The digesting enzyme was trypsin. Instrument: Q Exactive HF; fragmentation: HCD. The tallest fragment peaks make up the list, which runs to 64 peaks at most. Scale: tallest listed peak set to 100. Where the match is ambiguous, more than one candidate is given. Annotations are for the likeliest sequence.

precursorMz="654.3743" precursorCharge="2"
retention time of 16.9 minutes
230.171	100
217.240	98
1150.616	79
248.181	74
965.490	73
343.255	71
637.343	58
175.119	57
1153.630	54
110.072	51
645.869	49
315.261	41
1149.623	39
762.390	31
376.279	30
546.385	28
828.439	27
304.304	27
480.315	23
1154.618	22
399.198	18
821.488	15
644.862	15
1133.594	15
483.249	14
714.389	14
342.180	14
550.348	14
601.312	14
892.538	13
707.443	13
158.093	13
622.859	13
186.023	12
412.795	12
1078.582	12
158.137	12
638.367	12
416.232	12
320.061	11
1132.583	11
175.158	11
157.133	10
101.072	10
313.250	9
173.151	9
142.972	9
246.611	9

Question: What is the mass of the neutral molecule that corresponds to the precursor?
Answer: In daltons, 1306.734, from (m/z − 1.00728) × 2.

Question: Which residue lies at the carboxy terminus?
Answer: Arginine [R].

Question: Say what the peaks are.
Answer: Imm-H at 110.072; y1-17 at 158.093; y1 at 175.119; intact tag at 230.171; a1 at 315.261; y3-17 at 342.180; b1 at 343.255; y4-17 at 399.198; y4 at 416.232; b2 at 480.315; y9(2+) at 483.249; y6 at 601.312; p-17(2+) at 645.869; b4 at 707.443; y7 at 714.389; b5 at 821.488; y8 at 828.439; y9 at 965.490

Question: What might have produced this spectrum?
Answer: [TMT6plex]-LHNLNAGPSR
Match confidence: high